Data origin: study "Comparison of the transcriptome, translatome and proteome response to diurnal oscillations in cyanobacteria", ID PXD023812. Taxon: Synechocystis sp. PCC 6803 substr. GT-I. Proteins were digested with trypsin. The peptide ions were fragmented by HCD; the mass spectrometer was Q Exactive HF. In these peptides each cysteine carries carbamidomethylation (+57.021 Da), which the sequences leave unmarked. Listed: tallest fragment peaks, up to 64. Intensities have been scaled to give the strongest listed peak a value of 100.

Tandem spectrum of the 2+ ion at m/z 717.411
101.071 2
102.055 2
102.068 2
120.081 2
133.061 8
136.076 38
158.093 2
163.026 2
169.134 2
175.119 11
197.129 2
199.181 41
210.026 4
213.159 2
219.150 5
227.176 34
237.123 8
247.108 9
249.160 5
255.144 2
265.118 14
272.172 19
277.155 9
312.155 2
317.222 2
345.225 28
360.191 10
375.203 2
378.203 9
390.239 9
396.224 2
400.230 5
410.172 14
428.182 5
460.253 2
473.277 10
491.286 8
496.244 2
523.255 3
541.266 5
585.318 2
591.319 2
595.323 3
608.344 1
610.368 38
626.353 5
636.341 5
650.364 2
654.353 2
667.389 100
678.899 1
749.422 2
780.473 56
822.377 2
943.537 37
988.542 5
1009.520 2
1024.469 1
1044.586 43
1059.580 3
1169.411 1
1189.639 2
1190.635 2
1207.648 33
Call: LLYTYLGPLQPR
P(correct): 99%
Modifications: none
Theoretical neutral mass: 1432.8078 Da
Share of listed intensity explained: 87%
Bonds covered: 9 of 11
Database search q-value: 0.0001
From protein: Slr0689 protein (slr0689, P72961)
Position in protein: 180-191
Precursor neutral mass: 1432.807 Da
Peak annotations:
  101.071 Q immonium
  136.076 Y immonium
  158.093 y1-NH3
  175.119 y1
  199.181 a2
  227.176 b2
  237.123 internal-YT-CO
  247.108 internal-YT-H2O
  249.160 internal-LY-CO
  255.144 y2-NH3
  265.118 internal-YT
  272.172 y2
  277.155 internal-LY
  360.191 internal-LYT-H2O
  378.203 internal-LYT
  390.239 b3
  396.224 internal-GPLQ
  400.230 y3
  410.172 internal-YTY-H2O
  428.182 internal-YTY
  473.277 b4-H2O
  491.286 b4
  541.266 internal-LYTY
  595.323 y10-H2O(2+)
  610.368 y5
  626.353 a5
  636.341 b5-H2O
  650.364 y6-NH3
  654.353 b5
  667.389 y6
  749.422 b6-H2O
  780.473 y7
  943.537 y8
  1044.586 y9
  1189.639 y10-H2O
  1190.635 y10-H2O M+1
  1207.648 y10